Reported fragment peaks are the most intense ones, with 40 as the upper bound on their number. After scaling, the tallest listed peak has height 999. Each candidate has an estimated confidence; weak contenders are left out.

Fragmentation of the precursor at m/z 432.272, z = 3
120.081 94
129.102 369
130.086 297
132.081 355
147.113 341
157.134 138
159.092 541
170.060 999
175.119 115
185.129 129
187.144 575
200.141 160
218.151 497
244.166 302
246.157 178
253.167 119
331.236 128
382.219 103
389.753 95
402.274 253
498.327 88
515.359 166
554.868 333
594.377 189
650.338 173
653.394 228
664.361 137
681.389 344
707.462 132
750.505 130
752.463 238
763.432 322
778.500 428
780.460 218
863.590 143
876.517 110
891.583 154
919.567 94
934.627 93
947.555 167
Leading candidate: WLRPGAVIAIAK (prob. 99%)
Mods: none
Theoretical neutral mass: 1293.7921 Da
Share of listed intensity explained: 55%
Bond coverage: 8 of 11
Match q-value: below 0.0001
Source protein: Possible conserved exported protein (Rv0309, O07236)
Organism: Mycobacterium tuberculosis
Observed mass: 1293.794 Da
Residues whose order the peaks leave open: R3-A6
Peak labels:
120.081 94 unknown
129.102 369 y1-H2O
130.086 297 y1-NH3
132.081 355 unknown
147.113 341 y1
157.134 138 int(IA-CO)
159.092 541 imm W
170.060 999 unknown
175.119 115 unknown
185.129 129 int(IA)
187.144 575 unknown
200.141 160 y2-H2O
218.151 497 y2
244.166 302 unknown
246.157 178 unknown
253.167 119 unknown
331.236 128 y3
382.219 103 b7-NH3++
389.753 95 unknown
402.274 253 y4
498.327 88 y10++
515.359 166 y5
554.868 333 y11++
594.377 189 unknown
650.338 173 unknown
653.394 228 a6
664.361 137 b6-NH3
681.389 344 b6
707.462 132 unknown
750.505 130 unknown
752.463 238 a7
763.432 322 b7-NH3
778.500 428 unknown
780.460 218 b7
863.590 143 unknown
876.517 110 b8-NH3
891.583 154 unknown
919.567 94 unknown
934.627 93 unknown
947.555 167 b9-NH3

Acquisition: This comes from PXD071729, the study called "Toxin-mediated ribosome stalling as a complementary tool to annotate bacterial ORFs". Sample source (organism): Mycobacterium tuberculosis H37Rv. The digesting enzyme was trypsin. Run on Orbitrap Eclipse.